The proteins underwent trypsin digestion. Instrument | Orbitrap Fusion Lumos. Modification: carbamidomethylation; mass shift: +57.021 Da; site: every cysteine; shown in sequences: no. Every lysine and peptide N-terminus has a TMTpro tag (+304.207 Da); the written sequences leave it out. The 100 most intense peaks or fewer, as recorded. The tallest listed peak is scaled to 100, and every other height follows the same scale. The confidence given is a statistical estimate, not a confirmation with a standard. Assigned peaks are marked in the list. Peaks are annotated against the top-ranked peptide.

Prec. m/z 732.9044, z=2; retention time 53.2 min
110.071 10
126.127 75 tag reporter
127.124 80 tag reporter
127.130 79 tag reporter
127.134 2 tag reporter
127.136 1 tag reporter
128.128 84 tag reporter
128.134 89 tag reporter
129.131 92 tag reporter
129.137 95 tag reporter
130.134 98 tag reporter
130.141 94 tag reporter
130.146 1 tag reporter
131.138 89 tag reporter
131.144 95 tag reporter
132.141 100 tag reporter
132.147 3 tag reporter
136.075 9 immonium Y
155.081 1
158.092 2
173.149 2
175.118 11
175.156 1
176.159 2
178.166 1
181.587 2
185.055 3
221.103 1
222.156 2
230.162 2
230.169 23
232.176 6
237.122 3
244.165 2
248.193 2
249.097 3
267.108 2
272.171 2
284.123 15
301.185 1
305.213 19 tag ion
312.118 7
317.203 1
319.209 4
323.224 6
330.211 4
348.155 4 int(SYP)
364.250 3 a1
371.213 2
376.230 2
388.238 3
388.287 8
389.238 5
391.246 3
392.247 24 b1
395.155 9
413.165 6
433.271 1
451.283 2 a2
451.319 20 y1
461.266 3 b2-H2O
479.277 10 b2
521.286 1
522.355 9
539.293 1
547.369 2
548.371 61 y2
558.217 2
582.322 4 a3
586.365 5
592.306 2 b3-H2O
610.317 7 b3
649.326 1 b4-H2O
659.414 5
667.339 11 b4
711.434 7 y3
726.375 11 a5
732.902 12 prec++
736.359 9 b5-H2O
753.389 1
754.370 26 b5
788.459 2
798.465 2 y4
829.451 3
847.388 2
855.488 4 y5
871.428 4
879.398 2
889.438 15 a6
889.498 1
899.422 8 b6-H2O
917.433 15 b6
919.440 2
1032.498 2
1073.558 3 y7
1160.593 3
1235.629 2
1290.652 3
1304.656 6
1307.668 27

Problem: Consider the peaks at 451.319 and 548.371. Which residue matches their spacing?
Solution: The gap comes to 97.052. The residue that fits is proline (P), residue mass 97.053.

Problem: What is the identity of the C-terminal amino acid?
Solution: It is lysine (K).

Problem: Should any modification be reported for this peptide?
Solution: No, none to report.

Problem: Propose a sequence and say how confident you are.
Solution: SSMGSYPK (prob. 0.99)